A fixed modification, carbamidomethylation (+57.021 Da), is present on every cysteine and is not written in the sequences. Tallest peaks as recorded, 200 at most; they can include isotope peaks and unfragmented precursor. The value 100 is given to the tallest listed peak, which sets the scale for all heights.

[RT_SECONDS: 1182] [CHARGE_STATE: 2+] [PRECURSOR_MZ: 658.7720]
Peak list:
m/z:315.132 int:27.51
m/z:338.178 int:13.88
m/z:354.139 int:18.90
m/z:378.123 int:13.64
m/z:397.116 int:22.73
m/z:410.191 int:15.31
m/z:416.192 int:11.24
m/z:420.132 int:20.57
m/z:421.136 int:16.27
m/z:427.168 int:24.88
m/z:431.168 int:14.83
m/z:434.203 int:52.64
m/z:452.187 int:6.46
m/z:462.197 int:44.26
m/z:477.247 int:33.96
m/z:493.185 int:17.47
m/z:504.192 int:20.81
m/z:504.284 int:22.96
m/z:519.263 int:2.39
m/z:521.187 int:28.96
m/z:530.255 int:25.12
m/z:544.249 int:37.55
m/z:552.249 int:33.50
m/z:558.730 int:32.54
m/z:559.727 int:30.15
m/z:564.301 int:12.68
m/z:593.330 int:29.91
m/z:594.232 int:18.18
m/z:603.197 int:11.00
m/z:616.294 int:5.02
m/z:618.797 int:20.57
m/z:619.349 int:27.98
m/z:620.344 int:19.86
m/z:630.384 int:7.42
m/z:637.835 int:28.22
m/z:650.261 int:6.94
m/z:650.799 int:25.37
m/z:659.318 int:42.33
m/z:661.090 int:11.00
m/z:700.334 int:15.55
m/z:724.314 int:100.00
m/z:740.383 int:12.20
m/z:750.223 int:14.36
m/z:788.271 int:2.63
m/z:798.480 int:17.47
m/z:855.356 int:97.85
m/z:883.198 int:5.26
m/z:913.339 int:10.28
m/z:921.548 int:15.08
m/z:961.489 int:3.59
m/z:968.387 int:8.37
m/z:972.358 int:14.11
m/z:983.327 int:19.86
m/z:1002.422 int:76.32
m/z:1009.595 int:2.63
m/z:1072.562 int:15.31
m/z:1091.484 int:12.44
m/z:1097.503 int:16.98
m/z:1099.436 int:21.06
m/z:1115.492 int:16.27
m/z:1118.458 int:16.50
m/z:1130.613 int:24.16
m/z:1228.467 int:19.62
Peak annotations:
mz,ion
477.25,y4
724.31,y6
855.36,y7
1002.42,y8
558.73,y9^2+
315.13,b3
462.20,b4
1099.44,y9-NH3
1228.47,y10-NH3
434.20,a4
650.26,precursor-NH3^2+
521.19,internal CSCL
Possible peptides:
1. AENFMCSCLGK: 0.99
Formula: C53H85N15O18S3
Monoisotopic mass: 1315.5359 Da
Precursor error: -4.9 ppm
Share of listed intensity explained: 38%
Bond coverage: 5 of 10
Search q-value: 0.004
Measured neutral mass: 1315.529 Da

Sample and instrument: The sample was taken from Nicotiana benthamiana. Recorded for this sample: material: leaf; treatment: TurboID-EYFP-p14 (bait); extract: streptavidin enrichment of biotinylated proteins; dose: 200 µM biotin; time: 40 h post-infiltration plus 6 h biotin; method: timsTOF Pro 2, DDA. Peptides were generated by digestion with trypsin.